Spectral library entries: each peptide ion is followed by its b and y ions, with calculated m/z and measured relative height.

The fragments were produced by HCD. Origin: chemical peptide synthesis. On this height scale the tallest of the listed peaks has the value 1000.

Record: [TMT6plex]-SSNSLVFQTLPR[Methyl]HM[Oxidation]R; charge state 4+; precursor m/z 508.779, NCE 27
[175.119,10] y1
[363.695,20] y5^2+
[404.234,10] b2
[405.885,90] y9^3+
[420.237,20] y6^2+
[438.908,20] y10^3+
[470.761,170] y7^2+
[518.277,90] b3
[534.790,290] y8^2+
[605.309,480] b4
[608.324,1000] y9^2+
[657.859,640] y10^2+
[714.401,50] y11^2+
[718.393,330] b5
[757.917,10] y12^2+
[817.462,90] b6

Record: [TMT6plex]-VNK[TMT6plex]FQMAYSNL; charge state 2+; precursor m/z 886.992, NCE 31
[246.145,90] y2
[329.239,140] b1
[333.177,40] y3
[443.282,40] b2
[496.240,20] y4
[538.337,410] b5^2+
[603.857,550] b6^2+
[639.376,1000] b7^2+
[720.907,670] b8^2+
[764.423,400] b9^2+
[800.539,40] b3
[821.445,390] b10^2+
[947.608,40] b4
[1075.666,70] b5
[1206.707,50] b6
[1277.744,60] b7
[1440.807,10] b8
[1444.746,20] y10

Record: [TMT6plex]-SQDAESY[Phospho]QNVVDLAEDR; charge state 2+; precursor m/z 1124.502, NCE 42
[175.119,850] y1
[290.146,400] y2
[317.202,310] b1
[419.188,90] y3
[445.261,220] b2
[490.226,180] y4
[560.288,930] b3
[603.310,1000] y5
[631.325,200] b4
[701.306,50] y11^2+
[718.337,140] y6
[760.367,390] b5
[817.405,90] y7
[847.399,190] b6
[916.473,70] y8
[1030.516,60] y9
[1090.429,60] b7
[1218.488,40] b8
[1332.531,60] b9
[1488.637,30] y12
[1688.716,30] y14

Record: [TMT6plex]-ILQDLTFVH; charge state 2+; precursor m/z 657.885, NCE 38
[156.077,1000] y1
[255.145,180] y2
[343.254,170] b1
[402.214,40] y3
[456.338,140] b2
[503.261,20] y4
[584.397,100] b3
[616.345,10] y5
[699.424,450] b4
[812.508,210] b5
[913.556,310] b6
[1060.624,130] b7
[1159.692,90] b8

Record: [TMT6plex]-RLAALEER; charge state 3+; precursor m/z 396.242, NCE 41
[175.119,1000] y1
[193.639,300] b1^2+
[250.181,50] b2^2+
[285.700,110] b3^2+
[304.162,410] y2
[321.218,210] b4^2+
[377.760,90] b5^2+
[386.271,60] b1
[433.204,270] y3
[442.282,90] b6^2+
[499.355,20] b2
[506.803,20] b7^2+
[546.288,230] y4
[570.393,70] b3
[617.325,170] y5
[641.430,140] b4
[688.362,150] y6
[754.514,30] b5
[801.446,80] y7
[883.556,10] b6

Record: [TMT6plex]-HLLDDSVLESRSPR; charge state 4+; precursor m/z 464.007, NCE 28
[175.119,10] y1
[184.118,30] b1^2+
[240.660,110] b2^2+
[297.202,90] b3^2+
[301.672,210] y5^2+
[354.716,200] b4^2+
[359.204,10] y3
[366.193,20] y6^2+
[367.229,450] b1
[412.229,110] b5^2+
[422.735,150] y7^2+
[455.745,70] b6^2+
[458.572,20] y12^3+
[472.270,120] y8^2+
[480.313,460] b2
[496.267,30] y13^3+
[505.279,20] b7^2+
[515.786,310] y9^2+
[573.299,370] y10^2+
[593.397,20] b3
[630.813,1000] y11^2+
[687.355,180] y12^2+
[708.424,10] b4
[743.897,10] y13^2+
[910.483,10] b6

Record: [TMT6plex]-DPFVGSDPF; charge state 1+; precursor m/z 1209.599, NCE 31
[263.139,60] y2
[345.197,430] b1
[442.250,50] b2
[589.318,320] b3
[621.288,20] y6
[688.387,320] b4
[745.408,130] b5
[832.440,110] b6
[865.409,70] y8
[947.467,1000] b7

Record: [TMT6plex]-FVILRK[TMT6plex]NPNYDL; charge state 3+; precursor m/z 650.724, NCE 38
[132.102,200] y1
[247.129,300] y2
[377.239,800] b1
[429.792,200] b5^2+
[476.307,1000] b2
[589.391,800] b3
[608.421,200] b6^2+
[621.288,400] y5
[665.442,300] b7^2+
[681.391,100] y9^2+
[702.475,200] b4
[737.933,200] y10^2+
[770.990,200] b9^2+
[787.467,300] y11^2+

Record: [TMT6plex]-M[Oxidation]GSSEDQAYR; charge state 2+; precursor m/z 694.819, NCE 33
[175.119,260] y1
[338.182,30] y2
[377.206,90] b1
[409.219,30] y3
[521.259,50] b3
[537.278,1000] y4
[652.305,110] y5
[737.334,80] b5
[781.348,40] y6
[852.361,330] b6
[868.380,50] y7
[955.412,40] y8
[980.419,50] b7
[1012.433,210] y9
[1051.456,70] b8
[1214.520,50] b9

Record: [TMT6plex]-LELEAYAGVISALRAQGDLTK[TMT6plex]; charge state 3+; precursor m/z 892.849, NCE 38
[343.254,516] b1
[376.276,1000] y1
[472.297,484] b2
[477.323,97] y2
[585.381,194] b3
[590.407,613] y3
[615.872,97] y9^2+
[714.424,387] b4
[762.456,161] y5
[785.461,387] b5
[829.494,129] y14^2+
[865.012,161] y15^2+
[890.514,129] y6
[946.544,161] y16^2+
[948.524,161] b6
[961.552,194] y7
[982.062,161] y17^2+
[1019.561,129] b7
[1044.070,258] b18^2+
[1046.584,258] y18^2+
[1076.583,194] b8
[1103.126,194] y19^2+
[1167.647,194] y20^2+
[1175.651,161] b9

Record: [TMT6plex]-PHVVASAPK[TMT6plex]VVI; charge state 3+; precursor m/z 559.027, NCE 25
[132.102,31] y1
[231.170,46] y2
[232.645,31] b2^2+
[282.179,308] b3^2+
[330.239,31] y3
[331.713,523] b4^2+
[367.232,769] b5^2+
[392.778,292] y5^2+
[410.748,539] b6^2+
[428.297,77] y6^2+
[446.266,508] b7^2+
[464.282,138] b2
[563.350,154] b3
[662.419,92] b4
[673.421,138] b9^2+
[722.956,154] b10^2+
[733.456,92] b5
[772.490,46] b11^2+
[784.549,1000] y5
[820.488,77] b6
[855.586,77] y6
[891.525,215] b7
[942.619,123] y7
[1013.656,77] y8

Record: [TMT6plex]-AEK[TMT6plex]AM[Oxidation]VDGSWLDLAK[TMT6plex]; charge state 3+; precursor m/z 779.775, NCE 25
[301.207,40] b1
[376.276,320] y1
[429.776,50] b4^2+
[447.313,250] y2
[503.294,50] b5^2+
[552.828,90] b6^2+
[560.397,390] y3
[610.341,1000] b7^2+
[638.852,80] b8^2+
[675.424,310] y4
[682.368,200] b9^2+
[775.408,480] b10^2+
[775.908,180] y12^2+
[788.508,220] y5
[831.950,470] b11^2+
[889.463,680] b12^2+
[946.005,270] b13^2+
[954.537,70] y13^2+
[974.587,110] y6
[981.524,220] b14^2+
[1118.641,500] y8
[1233.668,60] y9

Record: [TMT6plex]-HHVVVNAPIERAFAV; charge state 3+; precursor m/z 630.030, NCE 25
[118.086,61] y1
[189.123,91] y2
[252.648,212] b2^2+
[302.182,576] b3^2+
[351.716,727] b4^2+
[401.250,485] b5^2+
[407.229,61] y4
[451.758,394] y8^2+
[458.272,727] b6^2+
[487.277,61] y9^2+
[493.790,1000] b7^2+
[504.288,151] b2
[603.356,151] b3
[692.373,61] y6
[702.425,91] b4
[776.949,61] b12^2+
[801.493,61] b5
[805.457,61] y7
[850.483,212] b13^2+
[886.002,121] b14^2+
[902.509,849] y8
[973.547,151] y9
[986.573,151] b7
[1087.589,242] y10
[1186.658,182] y11
[1285.726,61] y12

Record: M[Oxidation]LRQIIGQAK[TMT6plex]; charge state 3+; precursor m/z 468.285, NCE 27
[224.160,26] y2^2+
[273.147,90] b4^2+
[288.189,26] y3^2+
[329.689,205] b5^2+
[373.242,26] y5^2+
[376.276,744] y1
[386.231,77] b6^2+
[414.742,38] b7^2+
[447.313,936] y2
[478.771,38] b8^2+
[514.289,38] b9^2+
[545.286,231] b4
[571.864,77] y8^2+
[575.371,192] y3
[632.393,1000] y4
[658.370,833] b5
[745.477,51] y5
[771.455,269] b6
[828.476,167] b7